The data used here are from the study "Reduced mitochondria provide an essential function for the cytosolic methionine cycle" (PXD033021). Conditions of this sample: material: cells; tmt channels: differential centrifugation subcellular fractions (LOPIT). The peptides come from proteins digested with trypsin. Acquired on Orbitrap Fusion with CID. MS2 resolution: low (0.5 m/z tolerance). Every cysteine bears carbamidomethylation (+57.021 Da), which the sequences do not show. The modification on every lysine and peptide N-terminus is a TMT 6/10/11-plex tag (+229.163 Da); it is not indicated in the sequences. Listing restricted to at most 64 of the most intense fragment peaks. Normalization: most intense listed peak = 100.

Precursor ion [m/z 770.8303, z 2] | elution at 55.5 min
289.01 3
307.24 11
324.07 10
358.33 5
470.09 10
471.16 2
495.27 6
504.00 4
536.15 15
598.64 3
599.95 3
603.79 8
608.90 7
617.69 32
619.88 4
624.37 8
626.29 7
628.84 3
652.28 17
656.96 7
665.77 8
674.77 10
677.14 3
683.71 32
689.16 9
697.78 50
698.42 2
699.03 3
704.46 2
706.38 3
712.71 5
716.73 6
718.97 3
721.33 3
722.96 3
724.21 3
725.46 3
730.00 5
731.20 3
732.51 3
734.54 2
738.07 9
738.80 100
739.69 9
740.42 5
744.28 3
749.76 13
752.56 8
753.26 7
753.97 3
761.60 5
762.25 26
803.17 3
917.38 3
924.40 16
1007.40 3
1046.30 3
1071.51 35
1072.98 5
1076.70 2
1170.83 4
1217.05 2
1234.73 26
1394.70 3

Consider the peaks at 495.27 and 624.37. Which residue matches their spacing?
Gap 129.10: glutamate (E), residue mass 129.04.

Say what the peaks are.
697.78 [b8++], 1071.51 [b6], 617.69 [b7++], 1234.73 [b7], 924.40 [b5], 536.15 [b6++], 307.24 [y2], 470.09 [y3], 624.37 [b3], 495.27 [b2], 358.33 [b1], 1046.30 [y7], 917.38 [y6], 803.17 [y5], 1394.70 [b8], 721.33 [b4-NH3], 471.16 [y3 isotope]

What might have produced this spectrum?
* QHENWM(ox)YCQ [99%]

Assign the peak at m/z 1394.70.
Assignment for m/z 1394.70: b8, i.e. the first 8 residues (QHENWMYC), charge 1+.

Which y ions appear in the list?
y2, y3, y5, y6 and y7.

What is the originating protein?
pyruvate dehydrogenase (NADP(+)) (B0F472), residues 776 to 784; it is shared, with other genes numbering 1.